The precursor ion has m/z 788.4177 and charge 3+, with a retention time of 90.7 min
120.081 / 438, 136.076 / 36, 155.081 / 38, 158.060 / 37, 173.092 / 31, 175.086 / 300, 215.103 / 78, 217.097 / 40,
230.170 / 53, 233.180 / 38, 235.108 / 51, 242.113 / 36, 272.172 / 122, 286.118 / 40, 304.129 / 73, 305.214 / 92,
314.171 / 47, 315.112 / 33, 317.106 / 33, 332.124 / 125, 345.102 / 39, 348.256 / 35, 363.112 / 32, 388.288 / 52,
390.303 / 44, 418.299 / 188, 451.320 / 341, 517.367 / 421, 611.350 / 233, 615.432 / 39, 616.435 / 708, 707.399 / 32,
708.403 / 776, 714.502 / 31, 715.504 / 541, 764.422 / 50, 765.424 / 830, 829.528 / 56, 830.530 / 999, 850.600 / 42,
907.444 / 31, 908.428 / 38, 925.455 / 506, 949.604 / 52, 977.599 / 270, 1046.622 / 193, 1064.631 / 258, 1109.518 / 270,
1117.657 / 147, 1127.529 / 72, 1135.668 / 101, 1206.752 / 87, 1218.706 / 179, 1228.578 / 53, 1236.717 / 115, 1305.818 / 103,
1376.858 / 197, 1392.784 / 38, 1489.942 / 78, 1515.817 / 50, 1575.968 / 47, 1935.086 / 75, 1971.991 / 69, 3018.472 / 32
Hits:
- (tmtpro)-LVVVDFSATW(ox)C(cam)GPC(cam)K(tmtpro) - 0.90
PTMs: a TMTpro tag on the N-terminus, oxidation on W10, carbamidomethylation on C11, carbamidomethylation on C14 and a TMTpro tag on K15
Molecular formula: C94[13C]14H169N21[15N]4O29S2
Theoretical neutral mass: 2362.2311 Da
Precursor mass error: +0.1 ppm
Share of listed intensity explained: 78%
Bonds covered: 14 of 14
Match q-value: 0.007
Precursor neutral mass: 2362.231 Da
Order not shown by the fragments: none
Ions assigned:
y1 451.320
y2 611.350
y3 708.403
y4 765.424
y5 925.455
y6 1127.529
y7 1228.578
b1 418.299
b2 517.367
b3 616.435
b4 715.504
b5 830.530
b6 977.599
b7 1064.631
b8 1135.668
b9 1236.717
y5-NH3 908.428
b7-H2O 1046.622
b8-H2O 1117.657
b9-H2O 1218.706
a1 390.303
a6 949.604
int(GP) 155.081
int(AT) 173.092
int(VD) 215.103
int(FS-H2O) 217.097
int(FS) 235.108
int(TW(ox)-H2O) 286.118
int(TW(ox)) 304.129
int(VVD) 314.171
int(C(cam)GP) 315.112
int(W(ox)C(cam)) 363.112
immonium F 120.081
cleaved tag 305.214

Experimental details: Species of origin: Rattus norvegicus. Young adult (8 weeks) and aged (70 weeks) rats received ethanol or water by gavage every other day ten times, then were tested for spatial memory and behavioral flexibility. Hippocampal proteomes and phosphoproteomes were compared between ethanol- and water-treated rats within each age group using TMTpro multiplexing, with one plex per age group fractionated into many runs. Sample details: material: hippocampus; time: young adult (8 weeks old at start); tmt mix: ethanol gavage and water gavage rats; fraction: 18. Digestion protease: trypsin. Note that the instrument was Q Exactive HF.